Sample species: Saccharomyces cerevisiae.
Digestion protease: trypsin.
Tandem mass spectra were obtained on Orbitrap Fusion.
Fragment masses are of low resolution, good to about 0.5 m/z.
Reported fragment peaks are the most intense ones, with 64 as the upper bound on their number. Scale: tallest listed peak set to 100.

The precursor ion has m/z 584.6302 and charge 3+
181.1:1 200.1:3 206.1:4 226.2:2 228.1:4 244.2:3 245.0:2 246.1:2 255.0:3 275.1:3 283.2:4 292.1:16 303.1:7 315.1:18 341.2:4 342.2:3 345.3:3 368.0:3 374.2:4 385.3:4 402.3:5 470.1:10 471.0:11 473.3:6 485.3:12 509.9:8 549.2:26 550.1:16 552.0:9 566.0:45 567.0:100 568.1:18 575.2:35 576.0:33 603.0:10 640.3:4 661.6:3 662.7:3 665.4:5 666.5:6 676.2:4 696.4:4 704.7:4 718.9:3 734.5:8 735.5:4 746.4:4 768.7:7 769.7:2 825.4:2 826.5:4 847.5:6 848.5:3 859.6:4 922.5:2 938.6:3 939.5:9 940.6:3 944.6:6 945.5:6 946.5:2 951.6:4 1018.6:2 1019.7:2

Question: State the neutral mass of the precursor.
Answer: A neutral mass of 1750.869 Da follows from (m/z − 1.00728) × 3.

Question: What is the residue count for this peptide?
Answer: A total of 16 residues.

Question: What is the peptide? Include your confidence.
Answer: YFTHASPTLFNAGTPK
Chance of being right: 99%

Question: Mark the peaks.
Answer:
* 226.2 = y2-H2O
* 244.2 = y2
* 283.2 = a2
* 345.3 = y3
* 385.3 = y4-NH3
* 402.3 = y4
* 473.3 = y5
* 509.9 = b9²⁺
* 549.2 = b4
* 567.0 = y11²⁺
* 734.5 = y7
* 735.5 = y7+i
* 847.5 = y8
* 848.5 = y8+i
* 1018.6 = b9
* 1019.7 = b9+i

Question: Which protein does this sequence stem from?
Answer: Ribonucleoside-diphosphate reductase large chain 1 (RNR1, P21524), residues 197 to 212.

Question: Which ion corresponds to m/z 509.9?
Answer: The peak at m/z 509.9 belongs to b9²⁺, i.e. the first 9 residues (YFTHASPTL), charge 2+.